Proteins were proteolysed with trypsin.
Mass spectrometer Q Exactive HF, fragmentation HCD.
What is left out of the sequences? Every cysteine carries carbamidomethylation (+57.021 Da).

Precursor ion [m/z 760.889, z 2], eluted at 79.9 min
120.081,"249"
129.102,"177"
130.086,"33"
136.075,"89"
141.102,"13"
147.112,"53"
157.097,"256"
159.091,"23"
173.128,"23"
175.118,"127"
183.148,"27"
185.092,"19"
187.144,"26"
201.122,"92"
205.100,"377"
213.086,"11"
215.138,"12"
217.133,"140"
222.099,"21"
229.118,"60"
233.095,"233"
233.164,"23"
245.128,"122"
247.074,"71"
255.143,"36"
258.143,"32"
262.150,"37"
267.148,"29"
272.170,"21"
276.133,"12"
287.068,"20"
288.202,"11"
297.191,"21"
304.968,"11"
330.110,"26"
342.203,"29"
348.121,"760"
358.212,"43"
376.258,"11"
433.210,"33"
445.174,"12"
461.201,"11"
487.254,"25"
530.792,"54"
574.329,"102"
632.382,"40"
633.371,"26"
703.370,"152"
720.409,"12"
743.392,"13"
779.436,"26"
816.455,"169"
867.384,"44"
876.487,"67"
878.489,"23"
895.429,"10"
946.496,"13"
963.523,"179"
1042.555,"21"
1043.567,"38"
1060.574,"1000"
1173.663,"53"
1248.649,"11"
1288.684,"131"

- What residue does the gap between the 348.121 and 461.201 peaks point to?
  gap=113.080; residue=leucine or isoleucine (L/I); residue mass=113.084

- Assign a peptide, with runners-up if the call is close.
  1) TMDLPFLETNALR: firm

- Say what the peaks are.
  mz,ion
175.118,y(1)
288.202,y(2)
574.329,y(5)
703.370,y(6)
816.455,y(7)
963.523,y(8)
1060.574,y(9)
530.792,y(9)++
1173.663,y(10)
1288.684,y(11)
233.095,b(2)
348.121,b(3)
461.201,b(4)
946.496,y(8)-NH3
1042.555,y(9)-H2O
330.110,b(3)-H2O
205.100,a(2)
433.210,a(4)
201.122,internal DL-CO
217.133,internal PF-CO
229.118,internal DL
245.128,internal PF
247.074,internal MD
358.212,internal LPF
487.254,internal PFLE
120.081,Imm-F